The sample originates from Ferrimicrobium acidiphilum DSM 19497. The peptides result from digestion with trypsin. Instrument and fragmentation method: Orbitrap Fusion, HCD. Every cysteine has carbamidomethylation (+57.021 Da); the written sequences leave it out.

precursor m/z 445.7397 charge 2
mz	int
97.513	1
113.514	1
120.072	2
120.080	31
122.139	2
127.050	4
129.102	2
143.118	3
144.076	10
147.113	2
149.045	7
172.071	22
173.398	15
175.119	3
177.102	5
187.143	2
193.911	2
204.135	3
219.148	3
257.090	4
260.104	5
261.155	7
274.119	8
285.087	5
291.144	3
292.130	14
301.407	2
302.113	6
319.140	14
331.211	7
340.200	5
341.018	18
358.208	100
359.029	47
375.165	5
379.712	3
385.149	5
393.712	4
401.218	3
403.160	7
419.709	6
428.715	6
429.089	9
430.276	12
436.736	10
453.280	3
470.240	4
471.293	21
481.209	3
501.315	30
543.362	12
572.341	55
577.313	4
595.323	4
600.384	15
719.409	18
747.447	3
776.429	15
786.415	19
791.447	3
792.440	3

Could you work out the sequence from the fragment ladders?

Given a precursor m/z of 445.7397 and a charge of 2+, the neutral mass equals 889.465 Da.

y series, read from the C-terminus, starting from water plus a proton (19.018):
y1 147.113: +128.095 = K
y2 204.135: +57.022 = G
y3 261.155: +57.020 = G
y4 358.208: +97.053 = P
y5 471.293: +113.085 = L/I
y6 572.341: +101.048 = T
y7 719.409: +147.068 = F
y8 776.429: +57.020 = G
The last y ion falls 114.04 short of MH+, which corresponds to N

The b-ion series, read from the N-terminus, with a start of 1.007 (one proton):
b2 172.071: +171.064 = tentatively G + N, order unknown
b3 319.140: +147.069 = F

The spectrum matches NGFTLPGGK, whose calculated mass is 889.466 Da. The steps do not tell L from I, so the letters chosen there are not shown by the ladders.

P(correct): 99%
Fragment annotation: 120.080 -> imm. F, 129.102 -> y1-18, 144.076 -> a2, 147.113 -> y1, 172.071 -> b2, 204.135 -> y2, 261.155 -> y3, 291.144 -> a3, 302.113 -> b3-17, 319.140 -> b3, 340.200 -> y4-18, 358.208 -> y4, 379.712 -> y8-18^2, 403.160 -> b4-17, 436.736 -> precursor-18^2, 471.293 -> y5, 572.341 -> y6, 719.409 -> y7, 776.429 -> y8